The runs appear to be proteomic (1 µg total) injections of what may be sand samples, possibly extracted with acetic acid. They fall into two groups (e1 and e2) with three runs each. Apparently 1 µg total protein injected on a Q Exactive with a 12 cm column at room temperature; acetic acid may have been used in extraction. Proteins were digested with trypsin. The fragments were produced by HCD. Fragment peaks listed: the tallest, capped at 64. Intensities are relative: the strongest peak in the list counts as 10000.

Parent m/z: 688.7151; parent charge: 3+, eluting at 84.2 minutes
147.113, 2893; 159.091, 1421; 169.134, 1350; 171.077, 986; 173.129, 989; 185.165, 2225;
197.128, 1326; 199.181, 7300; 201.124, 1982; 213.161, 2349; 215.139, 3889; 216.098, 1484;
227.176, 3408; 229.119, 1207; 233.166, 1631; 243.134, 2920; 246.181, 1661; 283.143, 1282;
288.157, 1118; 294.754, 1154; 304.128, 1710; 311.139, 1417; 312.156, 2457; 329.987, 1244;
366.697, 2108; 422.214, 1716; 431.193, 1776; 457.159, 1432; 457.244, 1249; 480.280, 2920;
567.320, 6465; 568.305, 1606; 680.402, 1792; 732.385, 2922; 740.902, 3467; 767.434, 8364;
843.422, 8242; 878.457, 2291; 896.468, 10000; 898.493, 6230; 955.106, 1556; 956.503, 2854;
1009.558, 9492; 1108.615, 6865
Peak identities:
  147.113 y1+
  246.181 y2+
  197.128 y3++
  480.280 y4+
  567.320 y5+
  680.402 y6+
  767.434 y7+
  896.468 y8+
  1009.558 y9+
  1108.615 y10+
  227.176 b2+
  843.422 b8+
  956.503 b9+
  878.457 y8-H2O+
  199.181 a2+
  173.129 internal SI-CO
  185.165 internal IV-CO
  201.124 internal SI
  213.161 internal IV
  215.139 internal LE-CO
  216.098 internal TN
  243.134 internal LE
  288.157 internal SIS
  457.244 internal TNQI
ID: LLGESTNQIVLESISSFVK (confidence 99%)
PTMs: none
Molecular formula: C92H154N22O31
Calculated monoisotopic mass: 2063.1150 Da
Mass error: +4.1 ppm
Backbone bonds with an ion: 12 of 18
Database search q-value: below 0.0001